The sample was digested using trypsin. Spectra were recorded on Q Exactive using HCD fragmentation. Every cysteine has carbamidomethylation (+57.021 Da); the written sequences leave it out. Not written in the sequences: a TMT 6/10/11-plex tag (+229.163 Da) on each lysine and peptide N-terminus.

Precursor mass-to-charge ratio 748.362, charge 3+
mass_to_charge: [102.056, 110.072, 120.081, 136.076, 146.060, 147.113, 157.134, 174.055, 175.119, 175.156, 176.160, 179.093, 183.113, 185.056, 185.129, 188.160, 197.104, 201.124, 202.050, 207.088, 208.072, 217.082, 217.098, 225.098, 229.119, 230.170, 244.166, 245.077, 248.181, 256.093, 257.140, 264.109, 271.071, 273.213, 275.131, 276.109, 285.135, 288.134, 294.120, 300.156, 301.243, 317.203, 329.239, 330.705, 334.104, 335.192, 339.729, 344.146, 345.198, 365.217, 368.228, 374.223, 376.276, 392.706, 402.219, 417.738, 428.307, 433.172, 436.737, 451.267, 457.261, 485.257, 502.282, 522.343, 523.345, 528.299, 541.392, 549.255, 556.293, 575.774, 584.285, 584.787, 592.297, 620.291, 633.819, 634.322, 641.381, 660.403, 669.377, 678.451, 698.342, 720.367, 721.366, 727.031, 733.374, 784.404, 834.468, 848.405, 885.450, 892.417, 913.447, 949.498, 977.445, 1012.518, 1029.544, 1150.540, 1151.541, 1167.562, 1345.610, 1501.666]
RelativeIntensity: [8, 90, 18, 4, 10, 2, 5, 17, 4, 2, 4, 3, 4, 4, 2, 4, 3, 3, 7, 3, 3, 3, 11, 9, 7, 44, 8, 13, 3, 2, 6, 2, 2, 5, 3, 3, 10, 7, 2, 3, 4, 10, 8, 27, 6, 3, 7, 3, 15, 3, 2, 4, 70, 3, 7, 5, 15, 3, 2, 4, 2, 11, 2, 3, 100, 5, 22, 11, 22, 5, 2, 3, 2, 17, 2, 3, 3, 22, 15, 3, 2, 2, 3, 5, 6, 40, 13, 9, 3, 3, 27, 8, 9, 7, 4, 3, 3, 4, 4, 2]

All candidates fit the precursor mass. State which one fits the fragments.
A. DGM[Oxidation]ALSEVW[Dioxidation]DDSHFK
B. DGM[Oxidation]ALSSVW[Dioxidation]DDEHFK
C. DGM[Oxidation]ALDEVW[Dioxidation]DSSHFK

C = DGM[Oxidation]ALDEVW[Dioxidation]DSSHFK. Matched b and y ions: 10 for A, 9 for B and 19 for C.

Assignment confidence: highly likely, 90%
Peaks accounted for:
- y(2), 523.35
- immonium H, 110.07
- y(1), 376.28
- cleaved tag, 230.17
- b(6)-CH4SO, 784.40
- b(7)-CH4SO, 913.45
- y(3) 2+, 330.71
- y(3), 660.40
- b(4)-CH4SO, 556.29
- immonium F, 120.08
- b(4), 620.29
- b(1), 345.20
- b(5)-CH4SO, 669.38
- y(5), 834.47
- int DE, 245.08
- b(3)-CH4SO, 485.26
- b(3), 549.26
- int HF, 285.14
- a(1), 317.20
- b(6), 848.41
- b(7), 977.45
- int SH, 225.10
- y(6), 949.50
- immonium E, 102.06
- int LD, 229.12
- b(2), 402.22
- b(8)-CH4SO, 1012.52
- int HF-CO, 257.14
- b(5), 733.37
- int W[Dioxidation]D, 334.10
- y(5) 2+, 417.74
- p-CH4SO 3+, 727.03
- y(7)-NH3 2+, 575.77
- int AL-CO, 157.13
- b(10)-CH4SO, 1345.61
- y(7), 1167.56
- y(4) 2+, 374.22
- y(7)-NH3 isotope, 1151.54
- int VW[Dioxidation]D, 433.17
- int ALD, 300.16
- int LD-CO, 201.12
- y(7) 2+ isotope, 584.79
- int DE-CO, 217.08
- int SH-CO, 197.10
- int DEV, 344.15
- y(4)-H2O 2+, 365.22
- int SH-H2O, 207.09
- y(7)-NH3, 1150.54
- y(8) 2+ isotope, 634.32
- y(9) 2+, 698.34
- y(8) 2+, 633.82
- y(7) 2+, 584.29
- a(4), 592.30
- int AL, 185.13